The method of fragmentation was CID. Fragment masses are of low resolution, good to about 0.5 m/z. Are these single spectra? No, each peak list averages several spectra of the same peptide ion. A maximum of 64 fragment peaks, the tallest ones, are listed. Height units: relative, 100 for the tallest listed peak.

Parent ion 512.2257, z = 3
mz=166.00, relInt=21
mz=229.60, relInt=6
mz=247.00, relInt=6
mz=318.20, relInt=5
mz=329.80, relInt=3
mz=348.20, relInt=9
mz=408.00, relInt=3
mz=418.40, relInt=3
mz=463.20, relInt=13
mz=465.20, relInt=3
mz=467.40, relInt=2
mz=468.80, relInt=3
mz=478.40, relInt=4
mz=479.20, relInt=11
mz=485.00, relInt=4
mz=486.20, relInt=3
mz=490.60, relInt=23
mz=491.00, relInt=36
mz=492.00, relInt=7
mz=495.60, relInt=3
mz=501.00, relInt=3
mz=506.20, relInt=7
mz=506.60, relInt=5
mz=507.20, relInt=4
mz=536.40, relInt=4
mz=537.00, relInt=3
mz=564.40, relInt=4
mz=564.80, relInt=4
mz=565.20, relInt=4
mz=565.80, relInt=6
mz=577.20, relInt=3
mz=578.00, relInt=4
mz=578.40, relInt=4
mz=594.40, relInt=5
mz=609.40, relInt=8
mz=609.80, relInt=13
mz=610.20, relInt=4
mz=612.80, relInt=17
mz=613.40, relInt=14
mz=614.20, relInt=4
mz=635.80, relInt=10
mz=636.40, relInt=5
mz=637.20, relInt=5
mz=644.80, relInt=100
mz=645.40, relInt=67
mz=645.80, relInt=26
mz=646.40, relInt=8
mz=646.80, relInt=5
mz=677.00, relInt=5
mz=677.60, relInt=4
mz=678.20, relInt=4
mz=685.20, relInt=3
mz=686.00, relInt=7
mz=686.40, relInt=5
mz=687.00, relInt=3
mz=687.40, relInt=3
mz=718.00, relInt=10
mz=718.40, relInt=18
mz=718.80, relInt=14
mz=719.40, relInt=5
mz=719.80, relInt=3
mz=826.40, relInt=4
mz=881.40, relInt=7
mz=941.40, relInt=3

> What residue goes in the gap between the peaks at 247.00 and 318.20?
The two peaks differ by 71.20; this matches alanine (A), residue mass 71.04.

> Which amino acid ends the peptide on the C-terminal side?
Lysine, K.

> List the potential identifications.
- VM(ox)AAQHGM(ox)VDDGSGK (confidence 0.99)

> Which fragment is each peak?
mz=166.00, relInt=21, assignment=?
mz=229.60, relInt=6, assignment=?
mz=247.00, relInt=6, assignment=b2
mz=318.20, relInt=5, assignment=b3
mz=329.80, relInt=3, assignment=?
mz=348.20, relInt=9, assignment=y4
mz=408.00, relInt=3, assignment=?
mz=418.40, relInt=3, assignment=?
mz=463.20, relInt=13, assignment=y5
mz=465.20, relInt=3, assignment=?
mz=467.40, relInt=2, assignment=?
mz=468.80, relInt=3, assignment=?
mz=478.40, relInt=4, assignment=?
mz=479.20, relInt=11, assignment=b9++
mz=485.00, relInt=4, assignment=?
mz=486.20, relInt=3, assignment=?
mz=490.60, relInt=23, assignment=?
mz=491.00, relInt=36, assignment=?
mz=492.00, relInt=7, assignment=?
mz=495.60, relInt=3, assignment=?
mz=501.00, relInt=3, assignment=?
mz=506.20, relInt=7, assignment=?
mz=506.60, relInt=5, assignment=?
mz=507.20, relInt=4, assignment=?
mz=536.40, relInt=4, assignment=?
mz=537.00, relInt=3, assignment=?
mz=564.40, relInt=4, assignment=?
mz=564.80, relInt=4, assignment=?
mz=565.20, relInt=4, assignment=?
mz=565.80, relInt=6, assignment=?
mz=577.20, relInt=3, assignment=?
mz=578.00, relInt=4, assignment=?
mz=578.40, relInt=4, assignment=?
mz=594.40, relInt=5, assignment=b11++
mz=609.40, relInt=8, assignment=y12++
mz=609.80, relInt=13, assignment=?
mz=610.20, relInt=4, assignment=?
mz=612.80, relInt=17, assignment=?
mz=613.40, relInt=14, assignment=?
mz=614.20, relInt=4, assignment=?
mz=635.80, relInt=10, assignment=y13-H2O++
mz=636.40, relInt=5, assignment=?
mz=637.20, relInt=5, assignment=?
mz=644.80, relInt=100, assignment=y13++
mz=645.40, relInt=67, assignment=?
mz=645.80, relInt=26, assignment=?
mz=646.40, relInt=8, assignment=?
mz=646.80, relInt=5, assignment=?
mz=677.00, relInt=5, assignment=?
mz=677.60, relInt=4, assignment=?
mz=678.20, relInt=4, assignment=?
mz=685.20, relInt=3, assignment=?
mz=686.00, relInt=7, assignment=?
mz=686.40, relInt=5, assignment=?
mz=687.00, relInt=3, assignment=?
mz=687.40, relInt=3, assignment=?
mz=718.00, relInt=10, assignment=?
mz=718.40, relInt=18, assignment=y14++
mz=718.80, relInt=14, assignment=?
mz=719.40, relInt=5, assignment=?
mz=719.80, relInt=3, assignment=?
mz=826.40, relInt=4, assignment=?
mz=881.40, relInt=7, assignment=y9
mz=941.40, relInt=3, assignment=?

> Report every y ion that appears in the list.
y4, y5, y9, y12, y13 and y14.

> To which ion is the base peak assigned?
The peak at m/z 644.80 belongs to y13++, i.e. the last 13 residues (AAQHGMVDDGSGK), charge 2+.